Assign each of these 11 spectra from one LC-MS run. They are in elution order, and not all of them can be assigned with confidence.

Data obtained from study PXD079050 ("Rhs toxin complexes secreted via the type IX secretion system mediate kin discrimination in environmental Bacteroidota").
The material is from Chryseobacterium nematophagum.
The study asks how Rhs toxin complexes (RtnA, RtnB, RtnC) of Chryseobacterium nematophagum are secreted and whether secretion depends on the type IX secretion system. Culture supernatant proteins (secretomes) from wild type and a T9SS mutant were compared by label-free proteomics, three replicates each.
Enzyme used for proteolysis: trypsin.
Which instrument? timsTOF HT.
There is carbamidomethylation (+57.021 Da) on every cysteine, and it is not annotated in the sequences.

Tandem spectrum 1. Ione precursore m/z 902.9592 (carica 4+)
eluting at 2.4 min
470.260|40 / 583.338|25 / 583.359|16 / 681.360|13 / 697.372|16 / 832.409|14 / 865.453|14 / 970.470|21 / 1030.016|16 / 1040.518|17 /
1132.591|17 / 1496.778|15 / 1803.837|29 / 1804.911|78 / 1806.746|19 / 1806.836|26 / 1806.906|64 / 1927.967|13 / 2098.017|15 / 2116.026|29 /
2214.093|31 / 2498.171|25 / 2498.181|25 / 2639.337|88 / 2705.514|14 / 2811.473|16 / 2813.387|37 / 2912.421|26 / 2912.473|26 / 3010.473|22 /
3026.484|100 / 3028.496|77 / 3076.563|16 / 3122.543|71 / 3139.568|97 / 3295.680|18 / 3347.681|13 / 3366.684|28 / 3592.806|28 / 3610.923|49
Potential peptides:
  IEAGVINTGDPVDIVGMGDEKLTSTITGVEM[Oxidation]FRK [0.85]
  IEAGVINTGDPVDIVGM[Oxidation]GDEKLTSTITGVEMFRK [0.05]
Calculated mass: 3607.8114 Da
Precursor mass error: -1.0 ppm
Observed mass: 3607.808 Da
Interpreted peaks, taking the likeliest candidate:
y17	1927.967
y18(2+)	1030.016
y19	2116.026
y24	2639.337
y27	2912.421
y28	3026.484
y29	3139.568
y31	3295.680
y32	3366.684
b5	470.260
b6	583.338
b10	970.470
y19-18	2098.017
y29-17	3122.543
prec(2+)	1804.911

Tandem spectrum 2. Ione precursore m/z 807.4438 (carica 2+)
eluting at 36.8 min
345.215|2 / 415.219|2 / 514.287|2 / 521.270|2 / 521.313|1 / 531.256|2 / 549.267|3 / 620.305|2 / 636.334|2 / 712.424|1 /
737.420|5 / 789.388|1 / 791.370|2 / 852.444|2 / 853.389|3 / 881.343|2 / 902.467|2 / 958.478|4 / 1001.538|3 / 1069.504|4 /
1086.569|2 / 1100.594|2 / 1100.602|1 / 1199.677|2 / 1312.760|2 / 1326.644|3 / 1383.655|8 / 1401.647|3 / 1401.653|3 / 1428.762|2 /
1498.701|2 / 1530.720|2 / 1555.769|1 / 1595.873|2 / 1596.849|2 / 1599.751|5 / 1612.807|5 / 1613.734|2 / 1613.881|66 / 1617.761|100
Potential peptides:
  VSDIVVVLDREQGGK [0.90]
Calculated mass: 1612.8784 Da
Precursor mass error: -3.3 ppm
Observed mass: 1612.873 Da
Interpreted peaks:
y7	789.388
y8	902.467
y9	1001.538
y10	1100.602
y11	1199.677
y12	1312.760
b4	415.219
b5	514.287
b7	712.424
prec	1613.881

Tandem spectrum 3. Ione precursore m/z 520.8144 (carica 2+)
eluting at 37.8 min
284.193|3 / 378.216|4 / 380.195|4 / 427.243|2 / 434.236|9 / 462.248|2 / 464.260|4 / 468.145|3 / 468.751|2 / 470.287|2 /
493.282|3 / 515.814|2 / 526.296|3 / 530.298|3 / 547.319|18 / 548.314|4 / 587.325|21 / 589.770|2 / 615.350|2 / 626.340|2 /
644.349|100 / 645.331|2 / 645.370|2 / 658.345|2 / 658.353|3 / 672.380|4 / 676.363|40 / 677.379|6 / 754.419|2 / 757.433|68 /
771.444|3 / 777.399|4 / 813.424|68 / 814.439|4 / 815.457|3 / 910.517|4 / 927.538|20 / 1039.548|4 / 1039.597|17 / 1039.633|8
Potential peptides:
  IGILGGGQLGR [0.99]
Calculated mass: 1039.6138 Da
Precursor mass error: +0.4 ppm
Observed mass: 1039.614 Da
Interpreted peaks:
y5	530.298
y6	587.325
y7	644.349
y8	757.433
y10	927.538
b3	284.193
y9-17(2+)	427.243
y10-17	910.517

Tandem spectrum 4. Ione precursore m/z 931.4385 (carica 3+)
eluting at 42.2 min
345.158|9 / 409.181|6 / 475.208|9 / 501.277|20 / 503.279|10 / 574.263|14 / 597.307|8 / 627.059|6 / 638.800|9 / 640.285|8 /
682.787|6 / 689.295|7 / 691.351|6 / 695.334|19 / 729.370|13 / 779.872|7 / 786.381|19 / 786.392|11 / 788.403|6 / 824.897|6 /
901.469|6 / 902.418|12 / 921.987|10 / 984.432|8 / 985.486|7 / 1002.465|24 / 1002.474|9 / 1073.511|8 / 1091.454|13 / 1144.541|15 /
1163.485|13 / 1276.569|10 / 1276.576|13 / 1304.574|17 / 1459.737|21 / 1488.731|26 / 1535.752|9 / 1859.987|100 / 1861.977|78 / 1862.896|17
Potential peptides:
  NMVTGAAQM[Oxidation]DGAILVCAATDGPMPQTR [0.90]
Calculated mass: 2791.2761 Da
Precursor mass error: +6.3 ppm
Observed mass: 2791.294 Da
Interpreted peaks:
y4	501.277
y6	729.370
y7	786.392
y9	1002.465
y10	1073.511
y11	1144.541
y12	1304.574
b3	345.158
b6	574.263
b12	1163.485
b13	1276.569
b15	1488.731

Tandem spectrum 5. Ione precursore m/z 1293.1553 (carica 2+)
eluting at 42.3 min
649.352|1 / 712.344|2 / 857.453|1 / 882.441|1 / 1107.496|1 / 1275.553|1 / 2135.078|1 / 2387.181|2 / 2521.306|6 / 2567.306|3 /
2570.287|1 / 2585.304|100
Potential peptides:
  VVHDNFGIVEGLM[Oxidation]TTVHATTATQK [0.90]
Calculated mass: 2584.2955 Da
Precursor mass error: +0.2 ppm
Observed mass: 2584.296 Da
Interpreted peaks:
y6	649.352
y8	857.453
y20	2135.078
y22	2387.181
b6	712.344
b8	882.441
prec	2585.304

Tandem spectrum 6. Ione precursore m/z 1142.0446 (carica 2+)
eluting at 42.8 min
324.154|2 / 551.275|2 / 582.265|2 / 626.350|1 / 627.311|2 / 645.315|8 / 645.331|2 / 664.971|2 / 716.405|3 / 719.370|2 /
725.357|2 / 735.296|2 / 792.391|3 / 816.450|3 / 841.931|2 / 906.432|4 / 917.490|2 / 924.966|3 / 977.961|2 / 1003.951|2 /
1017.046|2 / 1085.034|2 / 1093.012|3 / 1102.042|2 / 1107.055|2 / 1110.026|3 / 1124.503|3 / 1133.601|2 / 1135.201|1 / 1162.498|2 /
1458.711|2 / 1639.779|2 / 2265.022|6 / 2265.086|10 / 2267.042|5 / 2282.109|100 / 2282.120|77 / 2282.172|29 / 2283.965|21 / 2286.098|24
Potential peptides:
  GITITSAATTCNWNFPTDQGK [0.90]
Calculated mass: 2282.0637 Da
Precursor mass error: +4.8 ppm
Observed mass: 2282.075 Da
Interpreted peaks:
y6	645.315
y7	792.391
y8	906.432
b9	816.450
b10	917.490
y6-18	627.311
b7-18	626.350

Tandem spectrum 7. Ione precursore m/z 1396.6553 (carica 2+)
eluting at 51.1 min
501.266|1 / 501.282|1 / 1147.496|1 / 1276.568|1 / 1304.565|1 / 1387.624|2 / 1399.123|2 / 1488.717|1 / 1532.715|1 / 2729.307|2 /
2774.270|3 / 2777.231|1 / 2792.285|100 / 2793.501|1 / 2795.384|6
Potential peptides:
  NMVTGAAQM[Oxidation]DGAILVCAATDGPMPQTR [0.30]
  NM[Oxidation]VTGAAQMDGAILVCAATDGPMPQTR [0.25]
Observed mass: 2791.296 Da
Interpreted peaks, taking the likeliest candidate:
y4	501.282
y12	1304.565
b13	1276.568
b15	1488.717
prec-18(2+)	1387.624
prec	2792.285

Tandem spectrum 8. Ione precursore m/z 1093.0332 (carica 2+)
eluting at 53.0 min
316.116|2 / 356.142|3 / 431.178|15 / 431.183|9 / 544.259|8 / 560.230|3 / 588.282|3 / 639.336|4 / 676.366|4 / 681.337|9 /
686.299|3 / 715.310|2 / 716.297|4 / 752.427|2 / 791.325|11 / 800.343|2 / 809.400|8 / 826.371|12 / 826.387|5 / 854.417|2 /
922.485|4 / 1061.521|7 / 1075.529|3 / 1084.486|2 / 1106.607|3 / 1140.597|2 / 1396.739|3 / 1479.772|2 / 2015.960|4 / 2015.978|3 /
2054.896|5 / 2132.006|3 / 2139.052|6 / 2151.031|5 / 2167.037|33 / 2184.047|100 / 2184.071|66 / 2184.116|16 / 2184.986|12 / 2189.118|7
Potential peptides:
  VAM[Oxidation]QDATAQM[Oxidation]ALLQFMQAGK [0.60]
Observed mass: 2184.052 Da
Interpreted peaks:
y6	681.337
y7	809.400
y8	922.485
y10	1106.607
b7-18	715.310
b7-17	716.297

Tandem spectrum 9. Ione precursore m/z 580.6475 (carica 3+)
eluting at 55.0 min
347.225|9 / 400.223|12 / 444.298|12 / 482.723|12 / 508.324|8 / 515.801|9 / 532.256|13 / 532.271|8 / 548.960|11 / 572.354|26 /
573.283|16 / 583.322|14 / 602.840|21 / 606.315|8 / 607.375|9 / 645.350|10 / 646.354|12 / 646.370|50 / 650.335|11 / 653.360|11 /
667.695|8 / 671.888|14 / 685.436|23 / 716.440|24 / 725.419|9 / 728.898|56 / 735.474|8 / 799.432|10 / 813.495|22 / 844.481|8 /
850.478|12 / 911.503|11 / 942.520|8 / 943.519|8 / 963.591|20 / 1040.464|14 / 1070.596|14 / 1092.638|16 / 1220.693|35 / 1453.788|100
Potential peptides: not identified
Observed mass: 1738.921 Da

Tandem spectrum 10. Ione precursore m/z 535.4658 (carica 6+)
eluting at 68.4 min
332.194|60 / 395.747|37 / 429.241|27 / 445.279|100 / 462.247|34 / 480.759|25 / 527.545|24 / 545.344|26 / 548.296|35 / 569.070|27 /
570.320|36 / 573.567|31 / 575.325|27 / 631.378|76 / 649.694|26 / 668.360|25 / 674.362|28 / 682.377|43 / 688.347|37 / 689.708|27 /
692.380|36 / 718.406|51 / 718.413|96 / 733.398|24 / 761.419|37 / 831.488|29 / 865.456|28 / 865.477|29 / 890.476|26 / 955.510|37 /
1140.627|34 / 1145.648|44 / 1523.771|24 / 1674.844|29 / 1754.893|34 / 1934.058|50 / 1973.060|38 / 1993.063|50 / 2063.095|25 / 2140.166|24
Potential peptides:
  NKPHLNIGTIGHVDHGKTTLTAAISSVLANK [0.60]
Observed mass: 3206.751 Da
Interpreted peaks:
y3	332.194
y4	445.279
y6	631.378
y7	718.406
y8	831.488
y20	2063.095
b11	1145.648
b19(3+)	674.362
b8-17(2+)	429.241
b13-18(2+)	682.377
int(PHLN)	462.247

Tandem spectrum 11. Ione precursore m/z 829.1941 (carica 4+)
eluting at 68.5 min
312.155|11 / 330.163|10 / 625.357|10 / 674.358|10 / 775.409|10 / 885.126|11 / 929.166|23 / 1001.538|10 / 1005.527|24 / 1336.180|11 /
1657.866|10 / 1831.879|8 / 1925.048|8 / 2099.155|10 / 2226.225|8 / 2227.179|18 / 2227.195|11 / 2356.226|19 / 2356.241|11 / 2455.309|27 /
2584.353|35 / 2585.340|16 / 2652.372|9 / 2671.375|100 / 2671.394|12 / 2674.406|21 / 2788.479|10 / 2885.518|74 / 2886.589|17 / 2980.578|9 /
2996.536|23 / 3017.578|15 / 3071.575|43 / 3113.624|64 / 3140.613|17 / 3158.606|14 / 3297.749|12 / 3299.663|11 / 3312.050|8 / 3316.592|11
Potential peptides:
  SLVETISEVEQEDIKVSDIVVVLDREQGGK [0.90]
Calculated mass: 3312.7300 Da
Precursor mass error: +5.2 ppm
Observed mass: 3312.747 Da
Interpreted peaks:
y6	674.358
y9	1001.538
y19	2099.155
y20	2227.195
y21	2356.241
y22	2455.309
y23	2584.353
y24	2671.375
y26	2885.518
y27(3+)	1005.527
y28	3113.624
y27-18	2996.536
b6-18	625.357
y23 13C	2585.340